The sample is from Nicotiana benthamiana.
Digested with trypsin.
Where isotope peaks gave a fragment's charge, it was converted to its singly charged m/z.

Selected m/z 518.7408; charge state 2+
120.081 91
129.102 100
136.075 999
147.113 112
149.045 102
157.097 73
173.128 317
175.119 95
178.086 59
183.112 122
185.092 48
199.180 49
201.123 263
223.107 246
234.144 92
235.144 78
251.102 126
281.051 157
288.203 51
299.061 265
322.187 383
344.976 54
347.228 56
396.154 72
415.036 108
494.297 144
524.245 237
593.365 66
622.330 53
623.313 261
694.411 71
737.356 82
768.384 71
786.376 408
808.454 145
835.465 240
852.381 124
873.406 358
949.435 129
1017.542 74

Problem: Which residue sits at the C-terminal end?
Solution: Arginine (R)

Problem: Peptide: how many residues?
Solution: It has 10 residues.

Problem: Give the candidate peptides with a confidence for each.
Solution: SPDDGGSVFR
Estimated confidence: confident
Next best: n/a

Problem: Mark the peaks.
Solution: 175.119 = y1 +R | 322.187 = y2 +F | 622.330 = y6 | 737.356 = y7 +D | 852.381 = y8 +D | 949.435 = y9 +P | 185.092 = b2 +SP | 157.097 = a2 | 120.081 = imm. F

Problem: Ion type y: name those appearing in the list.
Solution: y1, y2, y6, y7, y8 and y9.

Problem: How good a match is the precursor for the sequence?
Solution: Against the calculated m/z of 518.7383, the error is +4.7 ppm.